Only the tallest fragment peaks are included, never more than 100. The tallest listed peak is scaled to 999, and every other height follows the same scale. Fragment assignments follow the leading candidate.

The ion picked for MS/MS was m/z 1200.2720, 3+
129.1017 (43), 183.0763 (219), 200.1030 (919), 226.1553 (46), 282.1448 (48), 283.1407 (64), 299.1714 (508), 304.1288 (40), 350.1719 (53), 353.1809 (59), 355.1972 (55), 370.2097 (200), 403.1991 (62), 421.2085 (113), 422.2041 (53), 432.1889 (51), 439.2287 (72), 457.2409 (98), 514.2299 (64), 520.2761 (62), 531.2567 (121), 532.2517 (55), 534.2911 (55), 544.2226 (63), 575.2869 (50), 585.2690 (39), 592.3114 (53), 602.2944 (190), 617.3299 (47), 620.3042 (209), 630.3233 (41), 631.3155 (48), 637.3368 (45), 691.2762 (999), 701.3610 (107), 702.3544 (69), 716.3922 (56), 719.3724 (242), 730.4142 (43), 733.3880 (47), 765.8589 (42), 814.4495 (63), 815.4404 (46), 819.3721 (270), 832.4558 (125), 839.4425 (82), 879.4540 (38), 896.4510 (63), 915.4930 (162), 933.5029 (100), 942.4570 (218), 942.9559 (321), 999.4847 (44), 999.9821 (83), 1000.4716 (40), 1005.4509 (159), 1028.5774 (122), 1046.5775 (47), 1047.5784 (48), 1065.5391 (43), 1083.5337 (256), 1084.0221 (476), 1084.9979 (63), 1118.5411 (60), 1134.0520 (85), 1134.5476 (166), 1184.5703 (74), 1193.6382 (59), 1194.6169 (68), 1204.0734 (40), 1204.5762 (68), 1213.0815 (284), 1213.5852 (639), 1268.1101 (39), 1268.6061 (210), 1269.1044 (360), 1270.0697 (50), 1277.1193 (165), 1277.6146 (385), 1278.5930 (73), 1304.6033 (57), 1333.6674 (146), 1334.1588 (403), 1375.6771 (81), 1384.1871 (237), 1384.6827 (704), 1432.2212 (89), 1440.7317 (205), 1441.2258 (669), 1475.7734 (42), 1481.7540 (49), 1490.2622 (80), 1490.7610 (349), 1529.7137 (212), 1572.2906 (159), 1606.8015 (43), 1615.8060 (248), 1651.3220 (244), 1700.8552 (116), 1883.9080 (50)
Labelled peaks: 691.2762 y6; 819.3721 y7; 1005.4509 y8; 1118.5411 y9; 1304.6033 y11; 1529.7137 y13; 1883.9080 y16; 942.4570 y16^2; 999.4847 y17^2; 1083.5337 y19^2; 1134.0520 y20^2; 1184.5703 y21^2; 1213.0815 y22^2; 1277.1193 y23^2; 1333.6674 y24^2; 1384.1871 y25^2; 1440.7317 y26^2; 1490.2622 y27^2; 200.1030 b2; 299.1714 b3; 370.2097 b4; 457.2409 b5; 620.3042 b6; 719.3724 b7; 832.4558 b8; 933.5029 b9; 1046.5775 b10; 1204.0734 y22-H2O^2; 1204.5762 y22-NH3^2; 1268.1101 y23-H2O^2; 1268.6061 y23-NH3^2; 1375.6771 y25-NH3^2; 1432.2212 y26-NH3^2; 1481.7540 y27-NH3^2; 1606.8015 y29-NH3^2; 183.0763 b2-NH3; 282.1448 b3-NH3; 353.1809 b4-NH3; 439.2287 b5-H2O; 602.2944 b6-H2O; 701.3610 b7-H2O; 702.3544 b7-NH3; 814.4495 b8-H2O; 815.4404 b8-NH3; 915.4930 b9-H2O; 1028.5774 b10-H2O; 592.3114 a6; 226.1553 int(PK); 283.1407 int(PAN); 350.1719 int(SYV); 355.1972 int(PKE); 421.2085 int(VASY); 544.2226 int(PESTE); 942.9559 y16^2 13C; 999.9821 y17^2 13C; 1047.5784 b10 13C; 1134.5476 y20^2 13C; 1213.5852 y22^2 13C; 1269.1044 y23-NH3^2 13C; 1277.6146 y23^2 13C; 1334.1588 y24^2 13C; 1384.6827 y25^2 13C; 1441.2258 y26^2 13C
Best hit: AQVASYVLTLQGTTPANPKEPQGEIWKPESTEE 99%
Modifications: none; Elemental formula: C159H248N40O55; Species: Cellulophaga lytica; Precursor neutral mass: 3597.794 Da; Order not fixed by the main ion series: A1-Q2, P15-A16, P18-E20, P21-Q22, G23-E24, P28-E33

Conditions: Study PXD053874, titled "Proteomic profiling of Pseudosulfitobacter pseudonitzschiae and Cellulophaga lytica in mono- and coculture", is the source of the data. Species in the dataset: Cellulophaga lytica and Pseudosulfitobacter pseudonitzschiae. The sample: material: cells from agar colonies; medium: RMAR agar (1.2% agar). The protease here was trypsin. Instrument used: Orbitrap Exploris 480. Fragmentation used: HCD.